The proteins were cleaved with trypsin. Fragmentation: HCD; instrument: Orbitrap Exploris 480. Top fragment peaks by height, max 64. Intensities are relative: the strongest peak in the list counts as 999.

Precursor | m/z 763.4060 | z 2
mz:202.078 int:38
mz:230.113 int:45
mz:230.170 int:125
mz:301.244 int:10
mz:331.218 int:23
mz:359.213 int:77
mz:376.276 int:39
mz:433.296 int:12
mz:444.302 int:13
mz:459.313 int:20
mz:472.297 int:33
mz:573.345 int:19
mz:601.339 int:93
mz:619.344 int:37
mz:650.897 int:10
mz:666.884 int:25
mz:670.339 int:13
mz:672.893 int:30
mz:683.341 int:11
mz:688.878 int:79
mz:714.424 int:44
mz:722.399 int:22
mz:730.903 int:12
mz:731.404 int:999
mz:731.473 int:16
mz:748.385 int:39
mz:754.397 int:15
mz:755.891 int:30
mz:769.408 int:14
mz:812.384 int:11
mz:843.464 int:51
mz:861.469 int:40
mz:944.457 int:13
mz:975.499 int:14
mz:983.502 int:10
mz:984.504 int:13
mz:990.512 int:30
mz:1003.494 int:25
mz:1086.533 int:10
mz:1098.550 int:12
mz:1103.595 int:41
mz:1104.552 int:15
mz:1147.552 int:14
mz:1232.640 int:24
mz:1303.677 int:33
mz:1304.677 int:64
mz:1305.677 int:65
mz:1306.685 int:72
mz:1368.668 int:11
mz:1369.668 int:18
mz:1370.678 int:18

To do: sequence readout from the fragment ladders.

Precursor (2+) at m/z 763.4060: neutral mass 1524.797 Da.

y series, C-terminal residue first, counted from water plus a proton (19.018):
y1 376.276: +357.258 = K(+229.16)
y3 683.341: +307.065 = a gap consistent with C(+57.02) + M(+15.99)
y4 812.384: +129.043 = E
Last y ion to whole peptide (MH+): 713.42 = an unassigned stretch

b ladder, read from the N-terminal end, beginning with a proton (1.007):
b1 359.213: +358.206 = E with the terminal +229.16
b2 472.297: +113.084 = L/I
b3 601.339: +129.042 = E
b4 714.424: +113.085 = L/I
b5 843.464: +129.040 = E
b6 1003.494: +160.030 = C(+57.02)
From the last b ion to the whole peptide (MH+, less water): 504.30 = a gap consistent with K(+229.16) + M(+15.99)

b 1003.494 plus y 376.276 differs from the neutral mass plus two protons by 147.04 = M(+15.99)

We match the spectrum to (tmt)-ELEIEC(cam)M(ox)K(tmt), calculated mass 1524.793 Da. The steps do not tell L from I, so the letters chosen there are not shown by the ladders.

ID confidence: firm
Interpreted peaks:
731.404: precursor-CH4SO^2
230.170: whole tag
601.339: b3
359.213: b1
843.464: b5
714.424: b4
1103.595: y7-CH4SO
861.469: y5-CH4SO
376.276: y1
748.385: y4-CH4SO
619.344: y3-CH4SO
472.297: b2
990.512: y6-CH4SO
1003.494: b6
331.218: a1
459.313: y2-CH4SO
573.345: a3
754.397: precursor-H2O^2
975.499: a6
444.302: a2
683.341: y3
812.384: y4
1086.533: b7-CH4SO